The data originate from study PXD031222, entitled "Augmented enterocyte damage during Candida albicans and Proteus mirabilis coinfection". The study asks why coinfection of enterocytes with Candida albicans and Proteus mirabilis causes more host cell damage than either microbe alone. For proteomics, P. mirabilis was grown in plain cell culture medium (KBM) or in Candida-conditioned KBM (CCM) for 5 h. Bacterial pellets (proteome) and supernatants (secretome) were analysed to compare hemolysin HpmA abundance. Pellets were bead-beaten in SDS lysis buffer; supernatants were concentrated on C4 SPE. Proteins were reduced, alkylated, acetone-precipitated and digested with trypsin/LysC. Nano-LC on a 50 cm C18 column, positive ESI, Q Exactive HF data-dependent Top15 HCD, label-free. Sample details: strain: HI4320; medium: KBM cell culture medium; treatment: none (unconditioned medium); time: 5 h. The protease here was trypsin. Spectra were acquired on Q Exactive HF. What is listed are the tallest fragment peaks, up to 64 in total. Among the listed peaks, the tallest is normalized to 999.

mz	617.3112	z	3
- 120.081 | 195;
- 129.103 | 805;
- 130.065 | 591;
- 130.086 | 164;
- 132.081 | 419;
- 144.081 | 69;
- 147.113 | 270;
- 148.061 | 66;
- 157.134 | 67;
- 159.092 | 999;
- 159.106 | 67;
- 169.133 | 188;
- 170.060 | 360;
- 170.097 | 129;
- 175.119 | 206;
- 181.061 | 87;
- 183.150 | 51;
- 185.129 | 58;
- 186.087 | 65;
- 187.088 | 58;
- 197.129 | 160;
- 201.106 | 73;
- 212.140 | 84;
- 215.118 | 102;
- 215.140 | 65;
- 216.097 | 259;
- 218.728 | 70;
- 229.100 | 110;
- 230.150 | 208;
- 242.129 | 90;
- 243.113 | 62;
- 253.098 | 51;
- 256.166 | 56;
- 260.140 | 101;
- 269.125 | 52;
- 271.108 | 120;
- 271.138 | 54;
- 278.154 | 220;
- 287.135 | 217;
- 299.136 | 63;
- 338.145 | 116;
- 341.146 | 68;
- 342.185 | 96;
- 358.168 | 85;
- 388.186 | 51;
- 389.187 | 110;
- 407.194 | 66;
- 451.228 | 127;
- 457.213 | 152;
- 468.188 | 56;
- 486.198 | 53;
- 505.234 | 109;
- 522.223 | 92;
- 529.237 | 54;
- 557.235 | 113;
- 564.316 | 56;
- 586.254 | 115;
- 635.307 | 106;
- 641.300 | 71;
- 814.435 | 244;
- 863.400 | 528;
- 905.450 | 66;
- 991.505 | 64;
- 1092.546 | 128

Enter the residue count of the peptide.
16 residues in total.

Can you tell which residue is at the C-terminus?
The residue is lysine (K).

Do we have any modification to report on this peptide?
Negative.

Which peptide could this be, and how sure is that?
WTSQAAITKPMLDEMK 0.99

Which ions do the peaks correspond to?
ion	m/z
y(1)	147.113
y(2)	278.154
y(3)	407.194
y(4)	522.223
y(5)	635.307
y(7)	863.400
y(9)	1092.546
y(1)-H2O	129.103
y(1)-NH3	130.086
y(3)-H2O	389.187
b(4)-NH3	486.198
b(5)-NH3	557.235
a(2)	260.140
int. AAI	256.166
int. SQA-H2O	269.125
int. QAA	271.138
int. SQA	287.135
int. PML	342.185
int. TSQA	388.186
int. PMLD	457.213
int. PMLDE	586.254
imm. W	159.092

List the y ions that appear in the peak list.
y1, y2, y3, y4, y5, y7 and y9.